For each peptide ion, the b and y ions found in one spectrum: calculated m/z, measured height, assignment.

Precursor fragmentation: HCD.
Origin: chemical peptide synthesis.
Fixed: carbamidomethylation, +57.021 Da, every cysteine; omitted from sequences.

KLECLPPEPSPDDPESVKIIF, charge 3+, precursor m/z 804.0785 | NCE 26
(166.086,0.42)[y1] (242.186,0.07)[b2] (279.170,0.20)[y2] (371.202,0.16)[b6++]
(419.728,0.06)[b7++] (466.776,0.19)[y8++] (484.250,0.10)[b8++] (520.349,0.10)[y4]
(531.260,0.07)[b4] (576.292,0.08)[b10++] (630.330,0.75)[y11++] (644.344,0.86)[b5]
(706.450,0.05)[y6] (722.372,0.60)[y13++] (741.396,0.12)[b6] (883.946,0.29)[y16++]
(932.545,0.26)[y8] (967.492,1.00)[b8] (1047.572,0.08)[y9] (1066.533,0.17)[b19++]
(1123.075,0.09)[b20++] (1151.577,0.26)[b10] (1162.599,0.04)[y10] (1259.652,0.17)[y11]
(1346.684,0.04)[y12]

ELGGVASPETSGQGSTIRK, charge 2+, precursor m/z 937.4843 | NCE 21
(303.214,0.10)[y2] (456.245,0.24)[b5] (527.282,0.17)[b6] (614.314,0.18)[b7]
(630.831,0.11)[y12++] (709.865,0.21)[y14++] (816.421,0.48)[y17++] (840.410,0.10)[b9]
(864.432,0.13)[b18++] (872.963,0.21)[y18++] (1034.559,0.13)[y10] (1260.654,1.00)[y12]
(1347.686,0.38)[y13] (1418.723,0.31)[y14]

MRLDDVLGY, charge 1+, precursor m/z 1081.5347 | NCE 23
(288.149,0.06)[b2] (516.260,0.59)[b4] (631.287,1.00)[b5] (730.355,0.16)[b6]
(843.439,0.15)[b7] (900.461,0.23)[b8]

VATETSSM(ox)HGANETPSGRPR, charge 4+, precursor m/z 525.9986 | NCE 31
(171.113,0.38)[b2] (272.160,0.05)[b3] (335.193,0.07)[y6++] (385.717,0.26)[y7++]
(426.881,0.03)[y12+++] (504.904,0.08)[y14+++] (533.915,0.32)[y15+++] (542.778,0.04)[y10++]
(567.597,0.79)[y16+++] (571.289,0.23)[y11++] (589.283,0.07)[b6] (610.608,0.25)[b18+++]
(610.611,0.25)[y17+++] (639.819,0.21)[y12++] (644.294,1.00)[y18+++] (667.973,0.42)[y19+++]
(713.336,0.05)[y13++] (756.852,0.11)[y14++] (800.368,0.16)[y15++] (850.892,0.31)[y16++]
(915.408,0.09)[b18++] (915.413,0.09)[y17++]

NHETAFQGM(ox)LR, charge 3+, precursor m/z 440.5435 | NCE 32
(175.119,0.34)[y1] (252.109,0.63)[b2] (288.203,0.18)[y2] (381.152,0.36)[b3]
(435.238,0.10)[y3] (482.199,0.42)[b4] (492.260,1.00)[y4] (553.237,0.95)[b5]
(603.290,0.43)[y10++] (620.318,0.33)[y5] (700.305,0.21)[b6] (767.387,0.06)[y6]

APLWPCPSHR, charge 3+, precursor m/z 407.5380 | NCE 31
(169.097,0.15)[b2] (175.119,0.32)[y1] (248.635,0.08)[y4++] (282.181,0.05)[b3]
(312.178,0.11)[y2] (328.650,0.03)[y5++] (377.177,0.29)[y6++] (399.210,0.17)[y3]
(468.261,0.12)[b4] (470.216,0.13)[y7++] (496.263,1.00)[y4] (565.313,0.02)[b5]
(656.293,0.13)[y5] (753.346,0.52)[y6]

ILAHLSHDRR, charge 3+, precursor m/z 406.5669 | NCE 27
(166.114,0.04)[y2++] (175.119,0.07)[y1] (227.175,0.09)[b2] (298.213,0.01)[b3]
(331.220,0.10)[y2] (335.673,0.02)[y5++] (392.215,0.08)[y6++] (435.271,0.01)[b4]
(460.744,0.19)[y7++] (496.263,1.00)[y8++] (522.291,0.01)[b9++] (552.805,0.55)[y9++]
(670.338,0.01)[y5] (783.422,0.01)[y6] (887.473,0.01)[b8]